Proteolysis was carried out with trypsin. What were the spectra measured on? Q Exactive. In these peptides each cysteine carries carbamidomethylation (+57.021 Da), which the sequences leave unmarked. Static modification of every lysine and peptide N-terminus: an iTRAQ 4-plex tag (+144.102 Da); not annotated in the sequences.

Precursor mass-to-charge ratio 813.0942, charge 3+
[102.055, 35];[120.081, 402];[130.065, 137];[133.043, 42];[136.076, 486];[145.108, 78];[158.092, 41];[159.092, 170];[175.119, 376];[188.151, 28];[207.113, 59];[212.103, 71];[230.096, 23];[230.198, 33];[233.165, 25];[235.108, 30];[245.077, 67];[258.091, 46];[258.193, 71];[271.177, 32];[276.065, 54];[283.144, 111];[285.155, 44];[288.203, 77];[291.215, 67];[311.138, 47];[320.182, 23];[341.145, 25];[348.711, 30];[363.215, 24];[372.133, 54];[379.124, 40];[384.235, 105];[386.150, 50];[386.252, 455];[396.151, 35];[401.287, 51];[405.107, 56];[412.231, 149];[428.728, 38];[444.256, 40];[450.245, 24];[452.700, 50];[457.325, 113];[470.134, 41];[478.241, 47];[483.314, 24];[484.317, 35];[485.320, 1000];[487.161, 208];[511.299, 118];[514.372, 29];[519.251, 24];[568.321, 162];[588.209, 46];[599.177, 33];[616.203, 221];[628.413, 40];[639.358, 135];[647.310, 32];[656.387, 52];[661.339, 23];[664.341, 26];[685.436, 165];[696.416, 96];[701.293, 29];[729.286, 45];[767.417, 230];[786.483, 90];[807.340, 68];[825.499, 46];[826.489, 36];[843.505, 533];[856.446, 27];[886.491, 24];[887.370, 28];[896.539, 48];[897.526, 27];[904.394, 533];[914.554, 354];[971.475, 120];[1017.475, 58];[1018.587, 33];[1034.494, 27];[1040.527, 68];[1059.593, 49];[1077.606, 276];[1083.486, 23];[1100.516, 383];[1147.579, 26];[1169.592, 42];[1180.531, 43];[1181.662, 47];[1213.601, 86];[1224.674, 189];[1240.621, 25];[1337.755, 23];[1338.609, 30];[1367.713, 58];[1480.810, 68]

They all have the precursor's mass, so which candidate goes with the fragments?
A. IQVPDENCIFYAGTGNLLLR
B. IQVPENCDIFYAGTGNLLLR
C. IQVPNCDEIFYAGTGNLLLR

C fits best. The matched b and y ions number 17 for A, 17 for B and 19 for C.

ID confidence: 99%
Identified fragments: 102.055: immonium E, 120.081: immonium F, 133.043: immonium C(cam), 136.076: immonium Y, 145.108: cleaved tag, 158.092: y1-17, 175.119: y1, 207.113: internal-YA-28, 212.103: internal-PN, 230.198: a1, 235.108: internal-YA, 245.077: internal-DE, 258.193: b1, 271.177: y2-17, 276.065: internal-CD, 283.144: internal-FY-28, 285.155: internal-GNL, 288.203: y2, 311.138: internal-FY, 372.133: internal-PNC, 386.252: b2, 401.287: y3, 405.107: internal-CDE, 457.325: a3, 485.320: b3, 487.161: internal-PNCD, 514.372: y4, 616.203: internal-PNCDE, 628.413: y5, 685.436: y6, 696.416: b5, 729.286: internal-PNCDEI, 786.483: y7, 825.499: y8-18, 843.505: y8, 856.446: b6, 896.539: y9-18, 971.475: b7, 1059.593: y10-18, 1077.606: y10, 1083.486: b8-17, 1100.516: b8, 1213.601: b9, 1224.674: y11, 1337.755: y12